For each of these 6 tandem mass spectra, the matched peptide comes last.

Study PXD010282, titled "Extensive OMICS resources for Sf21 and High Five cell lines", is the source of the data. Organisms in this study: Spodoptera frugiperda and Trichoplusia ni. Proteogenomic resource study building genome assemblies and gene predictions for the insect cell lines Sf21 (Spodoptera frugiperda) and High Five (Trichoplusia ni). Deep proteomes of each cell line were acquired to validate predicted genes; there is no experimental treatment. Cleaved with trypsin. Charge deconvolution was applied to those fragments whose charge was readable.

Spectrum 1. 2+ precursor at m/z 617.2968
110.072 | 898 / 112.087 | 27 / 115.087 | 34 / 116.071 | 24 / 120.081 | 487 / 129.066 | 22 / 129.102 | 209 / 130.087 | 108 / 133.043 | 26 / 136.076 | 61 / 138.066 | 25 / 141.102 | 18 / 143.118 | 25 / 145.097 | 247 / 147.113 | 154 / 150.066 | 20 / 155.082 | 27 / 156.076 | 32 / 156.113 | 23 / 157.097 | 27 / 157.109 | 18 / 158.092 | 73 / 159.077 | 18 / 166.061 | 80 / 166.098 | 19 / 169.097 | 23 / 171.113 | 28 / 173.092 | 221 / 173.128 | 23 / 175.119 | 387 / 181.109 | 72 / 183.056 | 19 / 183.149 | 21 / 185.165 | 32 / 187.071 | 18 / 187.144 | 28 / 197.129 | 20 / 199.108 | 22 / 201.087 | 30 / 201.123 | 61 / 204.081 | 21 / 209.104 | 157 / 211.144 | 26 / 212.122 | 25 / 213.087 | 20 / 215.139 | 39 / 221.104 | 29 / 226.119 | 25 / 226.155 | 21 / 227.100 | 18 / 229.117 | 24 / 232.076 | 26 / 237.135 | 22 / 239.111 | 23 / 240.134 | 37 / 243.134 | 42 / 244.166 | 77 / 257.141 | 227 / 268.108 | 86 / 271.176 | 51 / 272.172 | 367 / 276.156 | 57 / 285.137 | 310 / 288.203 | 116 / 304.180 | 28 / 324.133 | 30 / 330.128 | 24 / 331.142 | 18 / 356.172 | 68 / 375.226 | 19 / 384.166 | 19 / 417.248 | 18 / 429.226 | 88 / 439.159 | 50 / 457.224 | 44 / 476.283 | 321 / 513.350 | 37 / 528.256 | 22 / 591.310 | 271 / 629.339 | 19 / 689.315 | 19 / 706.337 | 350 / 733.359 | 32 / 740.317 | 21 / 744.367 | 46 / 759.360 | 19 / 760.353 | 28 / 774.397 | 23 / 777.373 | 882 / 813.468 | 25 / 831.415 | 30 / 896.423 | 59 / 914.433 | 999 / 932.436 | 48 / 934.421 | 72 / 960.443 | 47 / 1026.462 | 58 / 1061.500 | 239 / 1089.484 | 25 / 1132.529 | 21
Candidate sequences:
- TAFHADDSTLR (0.99)
Molecular formula: C52H80N16O19
Bond coverage: 9 of 10
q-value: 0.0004
Order not fixed by the main ion series: S8-T9
Peak identities:
914.433,y8
110.072,Imm-H
777.373,y7
120.081,Imm-F
175.119,y1
706.337,y6
476.283,y4
285.137,int. FH
591.310,y5
145.097,a2
1061.500,y9
257.141,int. FH-CO
173.092,b2
209.104,int. HA
288.203,y2
429.226,a4
158.092,y1-NH3
181.109,int. HA-CO
356.172,int. AFH
896.423,y8-H2O
271.176,y2-NH3
439.159,int. HADD
457.224,b4
215.139,int. TL
324.133,int. HAD
760.353,y7-NH3
187.144,int. TL-CO
155.082,b2-H2O
112.087,Imm-R-NH3
528.256,b5
1132.529,y10
197.129,int. TL-H2O
759.360,y7-H2O
689.315,y6-NH3
157.109,y1-H2O
159.077,int. AD-CO
187.071,int. AD

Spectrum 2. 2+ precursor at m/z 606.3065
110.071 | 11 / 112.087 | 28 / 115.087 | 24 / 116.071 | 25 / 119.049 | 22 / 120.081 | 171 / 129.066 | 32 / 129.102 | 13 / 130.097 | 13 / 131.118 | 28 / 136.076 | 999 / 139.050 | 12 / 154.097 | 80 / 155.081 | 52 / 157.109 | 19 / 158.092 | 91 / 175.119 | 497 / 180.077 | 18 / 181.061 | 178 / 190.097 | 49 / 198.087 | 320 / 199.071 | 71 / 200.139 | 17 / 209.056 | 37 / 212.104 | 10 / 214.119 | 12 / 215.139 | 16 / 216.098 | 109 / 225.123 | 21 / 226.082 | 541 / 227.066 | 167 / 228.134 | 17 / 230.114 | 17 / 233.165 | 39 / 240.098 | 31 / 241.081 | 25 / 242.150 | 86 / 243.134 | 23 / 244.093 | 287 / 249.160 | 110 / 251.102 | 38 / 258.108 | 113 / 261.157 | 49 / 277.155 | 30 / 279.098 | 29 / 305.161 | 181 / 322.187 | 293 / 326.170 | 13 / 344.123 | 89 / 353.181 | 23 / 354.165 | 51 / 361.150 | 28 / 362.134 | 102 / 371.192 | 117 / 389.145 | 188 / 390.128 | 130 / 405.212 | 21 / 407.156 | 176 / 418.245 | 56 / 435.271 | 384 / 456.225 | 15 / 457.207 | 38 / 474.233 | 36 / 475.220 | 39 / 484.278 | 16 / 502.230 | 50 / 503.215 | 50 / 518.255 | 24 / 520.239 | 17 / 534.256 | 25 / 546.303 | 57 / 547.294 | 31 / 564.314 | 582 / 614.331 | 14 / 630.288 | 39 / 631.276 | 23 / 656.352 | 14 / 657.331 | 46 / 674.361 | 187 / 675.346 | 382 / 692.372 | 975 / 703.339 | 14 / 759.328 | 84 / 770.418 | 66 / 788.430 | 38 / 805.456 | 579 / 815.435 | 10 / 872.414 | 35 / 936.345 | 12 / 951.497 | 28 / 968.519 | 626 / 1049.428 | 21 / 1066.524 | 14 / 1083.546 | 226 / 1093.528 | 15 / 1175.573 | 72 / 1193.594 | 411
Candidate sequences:
- QDYLQELFR (0.99)
Molecular formula: C55H82N14O17
Bond coverage: 8 of 8
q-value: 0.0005
Order not fixed by the main ion series: none
Peak identities:
136.076,Imm-Y
692.372,y5
968.519,y7
564.314,y4
805.456,y6
226.082,b2-H2O
175.119,y1
435.271,y3
675.346,y5-NH3
322.187,y2
244.093,b2
1083.546,y8
389.145,b3-H2O
674.361,y5-H2O
305.161,y2-NH3
407.156,b3
120.081,Imm-F
227.066,b2-NH3
390.128,b3-NH3
371.192,int. LQE
258.108,int. QE
249.160,int. YL-CO
216.098,a2
158.092,y1-NH3
242.150,int. LQ
759.328,b6-H2O
546.303,y4-H2O
418.245,y3-NH3
503.215,b4-NH3
502.230,b4-H2O
630.288,b5-H2O
251.102,int. DY-CO
788.430,y6-NH3
872.414,b7-H2O
240.098,int. QE-H2O
277.155,int. YL
279.098,int. DY
951.497,y7-NH3
112.087,Imm-R-NH3
534.256,int. YLQE
243.134,int. EL
631.276,b5-NH3
353.181,int. LQE-H2O
405.212,int. YLQ
225.123,int. EL-H2O
157.109,y1-H2O
230.114,int. QE-CO
520.239,b4
215.139,int. EL-CO
484.278,int. LQEL
1066.524,y8-NH3

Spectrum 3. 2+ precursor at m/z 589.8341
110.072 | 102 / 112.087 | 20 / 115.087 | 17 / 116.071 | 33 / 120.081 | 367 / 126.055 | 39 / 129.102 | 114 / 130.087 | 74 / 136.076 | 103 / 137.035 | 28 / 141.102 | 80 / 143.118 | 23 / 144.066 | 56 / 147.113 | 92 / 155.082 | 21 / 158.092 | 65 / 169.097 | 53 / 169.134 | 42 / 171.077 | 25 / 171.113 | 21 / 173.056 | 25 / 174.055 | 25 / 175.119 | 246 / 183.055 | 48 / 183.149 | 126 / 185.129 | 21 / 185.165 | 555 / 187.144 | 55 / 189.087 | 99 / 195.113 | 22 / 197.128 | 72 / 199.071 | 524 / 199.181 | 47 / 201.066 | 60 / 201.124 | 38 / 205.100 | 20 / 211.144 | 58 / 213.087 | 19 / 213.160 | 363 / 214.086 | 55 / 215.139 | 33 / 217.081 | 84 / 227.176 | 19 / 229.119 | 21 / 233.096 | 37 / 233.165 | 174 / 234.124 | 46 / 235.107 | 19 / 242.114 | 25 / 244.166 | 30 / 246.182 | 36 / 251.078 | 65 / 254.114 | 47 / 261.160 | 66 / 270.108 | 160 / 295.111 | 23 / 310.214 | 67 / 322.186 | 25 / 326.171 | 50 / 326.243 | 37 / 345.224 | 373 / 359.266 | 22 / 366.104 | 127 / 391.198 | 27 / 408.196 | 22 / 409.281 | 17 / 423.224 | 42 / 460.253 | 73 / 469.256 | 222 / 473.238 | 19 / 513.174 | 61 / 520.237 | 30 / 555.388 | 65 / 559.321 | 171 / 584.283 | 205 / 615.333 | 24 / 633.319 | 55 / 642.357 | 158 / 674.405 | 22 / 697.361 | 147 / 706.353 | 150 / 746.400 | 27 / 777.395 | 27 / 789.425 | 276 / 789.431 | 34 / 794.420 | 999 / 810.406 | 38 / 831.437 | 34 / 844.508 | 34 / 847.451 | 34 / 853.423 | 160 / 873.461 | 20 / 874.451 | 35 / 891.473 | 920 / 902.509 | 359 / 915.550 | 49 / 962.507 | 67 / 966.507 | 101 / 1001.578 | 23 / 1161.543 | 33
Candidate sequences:
- LVLFM[Oxidation]VDGLR (0.99)
Molecular formula: C54H91N13O14S
Bond coverage: 8 of 9
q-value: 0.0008
Order not fixed by the main ion series: L1-V2
Peak identities:
891.473,b8
185.165,a2
345.224,y3
120.081,Imm-F
213.160,b2
902.509,y8-CH4SO
789.425,y7-CH4SO
175.119,y1
559.321,y5
853.423,y7
642.357,y6-CH4SO
706.353,y6
966.507,y8
460.253,y4
158.092,y1-NH3
326.243,b3
1001.578,y9-CH4SO
408.196,int. LFM[Oxidation]
112.087,Imm-R-NH3
873.461,b8-H2O

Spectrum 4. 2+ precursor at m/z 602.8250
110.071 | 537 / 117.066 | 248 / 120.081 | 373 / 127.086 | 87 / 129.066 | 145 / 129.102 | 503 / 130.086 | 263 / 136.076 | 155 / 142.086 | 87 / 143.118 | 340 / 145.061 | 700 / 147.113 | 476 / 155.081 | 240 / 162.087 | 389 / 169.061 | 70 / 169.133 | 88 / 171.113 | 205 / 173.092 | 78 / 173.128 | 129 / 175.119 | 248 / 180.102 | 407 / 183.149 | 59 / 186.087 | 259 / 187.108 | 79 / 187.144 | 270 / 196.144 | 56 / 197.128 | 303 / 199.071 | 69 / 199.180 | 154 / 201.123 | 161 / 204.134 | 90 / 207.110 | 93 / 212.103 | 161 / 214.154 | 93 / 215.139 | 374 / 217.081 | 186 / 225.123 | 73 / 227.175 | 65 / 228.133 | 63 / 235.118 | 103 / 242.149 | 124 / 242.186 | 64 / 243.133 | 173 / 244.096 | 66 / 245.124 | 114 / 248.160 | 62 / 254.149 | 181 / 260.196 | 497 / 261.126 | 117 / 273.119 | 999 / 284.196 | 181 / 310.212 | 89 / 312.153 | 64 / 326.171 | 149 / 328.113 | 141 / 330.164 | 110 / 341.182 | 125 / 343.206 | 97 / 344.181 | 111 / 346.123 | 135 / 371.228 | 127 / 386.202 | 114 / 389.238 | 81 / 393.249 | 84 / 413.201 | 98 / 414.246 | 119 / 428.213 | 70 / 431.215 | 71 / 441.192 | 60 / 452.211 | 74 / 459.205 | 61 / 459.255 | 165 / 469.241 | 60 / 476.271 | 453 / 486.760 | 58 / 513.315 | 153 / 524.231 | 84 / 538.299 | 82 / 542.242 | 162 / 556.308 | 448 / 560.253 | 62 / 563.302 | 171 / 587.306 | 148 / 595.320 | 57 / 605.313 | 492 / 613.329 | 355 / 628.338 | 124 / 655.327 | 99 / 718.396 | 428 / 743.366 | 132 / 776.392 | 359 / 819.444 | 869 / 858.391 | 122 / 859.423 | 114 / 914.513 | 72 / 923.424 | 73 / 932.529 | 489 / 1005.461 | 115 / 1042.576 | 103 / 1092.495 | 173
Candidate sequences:
- SGQLTIESELK (0.99)
Molecular formula: C51H89N13O20
Bond coverage: 9 of 10
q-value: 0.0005
Order not fixed by the main ion series: S1-G2
Peak identities:
273.119,b3
819.444,y7
145.061,b2
129.102,y1-H2O
260.196,y2
605.313,y5
932.529,y8
147.113,y1
476.271,y4
718.396,y6
130.086,y1-NH3
117.066,a2
326.171,int. TIE-H2O
587.306,y5-H2O
328.113,int. ESE-H2O
346.123,int. ESE
371.228,y3-H2O
245.124,a3
386.202,b4
344.181,int. TIE
330.164,int. IES
1042.576,y9-H2O
389.238,y3
914.513,y8-H2O
431.215,int. TIES
312.153,int. IES-H2O
242.186,y2-H2O
459.205,int. IESE
469.241,b5-H2O

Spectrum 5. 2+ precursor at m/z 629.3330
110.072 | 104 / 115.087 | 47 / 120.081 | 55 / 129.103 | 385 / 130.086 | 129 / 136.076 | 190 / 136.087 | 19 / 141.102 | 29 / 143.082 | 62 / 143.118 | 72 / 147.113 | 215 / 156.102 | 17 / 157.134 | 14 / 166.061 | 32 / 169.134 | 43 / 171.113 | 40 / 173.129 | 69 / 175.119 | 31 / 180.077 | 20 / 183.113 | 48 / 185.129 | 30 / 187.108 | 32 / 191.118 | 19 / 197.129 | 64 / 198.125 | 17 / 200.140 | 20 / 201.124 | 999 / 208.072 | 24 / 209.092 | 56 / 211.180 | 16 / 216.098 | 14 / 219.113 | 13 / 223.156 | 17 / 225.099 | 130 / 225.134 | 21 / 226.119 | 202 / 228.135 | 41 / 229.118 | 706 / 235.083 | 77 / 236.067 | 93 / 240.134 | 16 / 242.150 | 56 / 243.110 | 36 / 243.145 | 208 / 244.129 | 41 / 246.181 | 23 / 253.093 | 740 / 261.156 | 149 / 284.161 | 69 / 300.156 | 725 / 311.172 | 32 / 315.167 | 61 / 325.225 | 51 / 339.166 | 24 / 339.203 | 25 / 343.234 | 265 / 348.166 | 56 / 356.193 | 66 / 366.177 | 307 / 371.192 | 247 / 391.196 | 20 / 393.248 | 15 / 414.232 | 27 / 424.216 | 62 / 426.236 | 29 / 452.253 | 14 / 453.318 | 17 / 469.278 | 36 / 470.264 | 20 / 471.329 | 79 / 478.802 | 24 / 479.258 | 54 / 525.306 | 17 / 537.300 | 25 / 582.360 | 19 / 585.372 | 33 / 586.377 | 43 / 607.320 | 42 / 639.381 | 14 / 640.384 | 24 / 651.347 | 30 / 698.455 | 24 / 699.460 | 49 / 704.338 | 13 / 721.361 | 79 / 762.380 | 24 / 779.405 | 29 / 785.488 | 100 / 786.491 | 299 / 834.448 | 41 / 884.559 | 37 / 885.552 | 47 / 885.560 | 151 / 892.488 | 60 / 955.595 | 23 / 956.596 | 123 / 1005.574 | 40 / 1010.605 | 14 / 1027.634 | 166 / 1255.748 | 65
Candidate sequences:
- DHLIQNLYNK (0.99)
Molecular formula: C56H88N16O17
Bond coverage: 8 of 9
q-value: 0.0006
Order not fixed by the main ion series: D1-H2
Peak identities:
253.093,b2
129.103,y1-H2O
366.177,b3
147.113,y1
243.145,y2-H2O
136.076,Imm-Y
261.156,y2
225.099,a2
130.086,y1-NH3
110.072,Imm-H
721.361,b6
235.083,b2-H2O
356.193,int. IQN
424.216,y3
892.488,y7
348.166,b3-H2O
479.258,b4
607.320,b5
244.129,y2-NH3
834.448,b7
1005.574,y8
469.278,int. LIQN
651.347,y5
779.405,y6
537.300,y4
762.380,y6-NH3
391.196,int. NLY
704.338,b6-NH3

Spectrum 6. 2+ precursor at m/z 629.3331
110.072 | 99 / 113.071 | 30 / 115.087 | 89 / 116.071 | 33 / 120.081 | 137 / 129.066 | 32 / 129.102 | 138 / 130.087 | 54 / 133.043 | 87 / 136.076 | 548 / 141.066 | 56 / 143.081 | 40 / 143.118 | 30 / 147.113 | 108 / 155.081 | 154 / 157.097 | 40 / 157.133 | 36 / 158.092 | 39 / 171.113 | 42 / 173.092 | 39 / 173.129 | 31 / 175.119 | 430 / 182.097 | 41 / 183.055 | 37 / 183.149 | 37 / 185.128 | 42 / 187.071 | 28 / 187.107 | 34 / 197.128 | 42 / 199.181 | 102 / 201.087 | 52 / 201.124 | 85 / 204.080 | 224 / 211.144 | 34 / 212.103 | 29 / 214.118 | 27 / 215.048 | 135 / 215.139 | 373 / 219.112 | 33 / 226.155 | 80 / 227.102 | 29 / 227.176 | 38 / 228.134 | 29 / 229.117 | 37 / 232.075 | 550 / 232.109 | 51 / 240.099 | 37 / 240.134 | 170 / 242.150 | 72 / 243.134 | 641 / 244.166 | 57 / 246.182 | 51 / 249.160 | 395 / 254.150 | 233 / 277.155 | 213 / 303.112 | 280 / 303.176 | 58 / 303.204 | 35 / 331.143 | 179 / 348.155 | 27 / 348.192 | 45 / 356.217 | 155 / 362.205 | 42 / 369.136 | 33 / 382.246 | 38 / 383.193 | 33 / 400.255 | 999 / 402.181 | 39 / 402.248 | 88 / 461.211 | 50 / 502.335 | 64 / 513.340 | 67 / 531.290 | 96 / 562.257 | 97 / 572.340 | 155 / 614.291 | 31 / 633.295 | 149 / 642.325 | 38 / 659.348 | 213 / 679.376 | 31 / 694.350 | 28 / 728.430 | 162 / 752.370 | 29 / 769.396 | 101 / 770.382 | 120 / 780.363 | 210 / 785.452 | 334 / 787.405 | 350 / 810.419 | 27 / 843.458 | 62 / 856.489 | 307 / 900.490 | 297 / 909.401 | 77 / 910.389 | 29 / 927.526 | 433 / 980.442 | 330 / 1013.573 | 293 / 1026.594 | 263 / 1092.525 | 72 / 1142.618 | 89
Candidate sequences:
- AC[Carbamidomethyl]VAAGPELTLR (0.99)
Molecular formula: C53H92N16O17S
Bond coverage: 7 of 11
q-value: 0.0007
Order not fixed by the main ion series: A1-C2, P7-E8, L9-L11
Peak identities:
232.075,b2
927.526,y9
175.119,y1
785.452,y7
856.489,y8
1026.594,y10
204.080,a2
331.143,b3
728.430,y6
133.043,Imm-C(cam)
242.150,int. VAA
502.335,y4
158.092,y1-NH3
402.181,b4